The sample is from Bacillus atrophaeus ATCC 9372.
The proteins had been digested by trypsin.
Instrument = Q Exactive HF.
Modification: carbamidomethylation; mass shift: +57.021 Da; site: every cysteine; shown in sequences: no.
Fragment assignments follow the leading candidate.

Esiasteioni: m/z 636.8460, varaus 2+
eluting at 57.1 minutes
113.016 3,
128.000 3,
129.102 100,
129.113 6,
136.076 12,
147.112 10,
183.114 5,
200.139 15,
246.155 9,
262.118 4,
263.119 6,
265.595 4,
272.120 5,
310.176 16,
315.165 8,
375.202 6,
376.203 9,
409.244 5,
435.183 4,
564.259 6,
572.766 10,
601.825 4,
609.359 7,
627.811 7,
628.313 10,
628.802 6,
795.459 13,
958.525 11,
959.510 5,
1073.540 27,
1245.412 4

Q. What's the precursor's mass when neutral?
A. The expression (m/z − 1.00728) × 2 evaluates to 1271.677 Da.

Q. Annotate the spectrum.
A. {"y1-H2O": 129.102, "immonium Y": 136.076, "y1": 147.112, "b2-NH3": 183.114, "b2": 200.139, "y2": 310.176, "b3": 315.165, "y3": 409.244, "y5": 609.359, "y7": 795.459, "y8": 958.525, "y9": 1073.540}

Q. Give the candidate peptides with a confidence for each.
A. AKDYSVSLVYK (confidence 99%)

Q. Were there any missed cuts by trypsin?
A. Yes, 1; the enzyme did not cut after K2.

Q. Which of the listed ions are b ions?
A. b2 and b3.

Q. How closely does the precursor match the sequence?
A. theoretical_mz=636.8454; error=+1.0 ppm.

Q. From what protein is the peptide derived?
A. Histidine--tRNA ligase (hisS, A0ABM5LZI4), residues 341 to 351.